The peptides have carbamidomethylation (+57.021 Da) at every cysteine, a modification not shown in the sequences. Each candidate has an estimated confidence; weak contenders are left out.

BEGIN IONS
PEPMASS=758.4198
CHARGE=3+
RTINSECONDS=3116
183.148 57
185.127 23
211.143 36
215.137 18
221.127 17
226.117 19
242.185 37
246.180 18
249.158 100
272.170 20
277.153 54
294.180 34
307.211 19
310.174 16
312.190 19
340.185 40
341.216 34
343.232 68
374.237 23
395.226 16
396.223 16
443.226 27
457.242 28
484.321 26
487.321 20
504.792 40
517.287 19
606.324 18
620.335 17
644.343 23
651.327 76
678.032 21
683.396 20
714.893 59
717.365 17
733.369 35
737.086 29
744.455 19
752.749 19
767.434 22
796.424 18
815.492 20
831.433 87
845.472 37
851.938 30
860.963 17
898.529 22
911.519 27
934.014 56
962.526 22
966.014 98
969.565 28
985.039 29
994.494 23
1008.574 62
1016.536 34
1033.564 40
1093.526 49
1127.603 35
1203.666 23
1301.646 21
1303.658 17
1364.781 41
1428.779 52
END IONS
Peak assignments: y_2 +VK = 246.180; y_4 +GA = 374.237; y_5 +I = 487.321; y_7 +KE = 744.455; y_8 +A = 815.492; y_9 +M(ox) = 962.526; y_10 +A = 1033.564; y_10^2 = 517.287; y_12 +GL = 1203.666; y_14 +PQ = 1428.779; y_14^2 = 714.893; y_15^2 +Y = 796.424; y_18^2 +PIT(fo) = 966.014; y_18^3 = 644.343; y_19^2 +T = 1016.536; b_2 +KL = 242.185; b_3 +T = 343.232; b_7 = 845.472; b_10 +PQG = 1127.603; y_9-CH4SO = 898.529; y_10-CH4SO = 969.565; y_14-CH4SO = 1364.781; y_16-H2O^2 = 851.938; y_18-CH4SO^2 = 934.014; precursor-CH4SO^3 = 737.086; precursor-NH3^3 = 752.749; internal LTP-H2O = 294.180; internal LTP = 312.190; internal PIT(fo) = 340.185; internal IGAV = 341.216; internal PQGL = 396.223
Peptide call: KLTPIT(fo)YPQGLAM(ox)AKEIGAVK
ID confidence: 0.85
Modified residues: formylation on T6 and oxidation on M13
Theoretical neutral mass: 2272.2501 Da
Precursor error: -5.5 ppm
Cleavages seen: 13 of 20
Protein: Ras-related C3 botulinum toxin substrate 1 (Rac1, P63001)
Protein positions: 133-153
Species: Mus musculus
Residues the ladder does not order: K1-L2, P4-T6, P8-Q9, K15-E16, G18-A19, V20-K21

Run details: Source species: Mus musculus. The digest was prepared with trypsin. These are HCD spectra acquired on Orbitrap Fusion Lumos.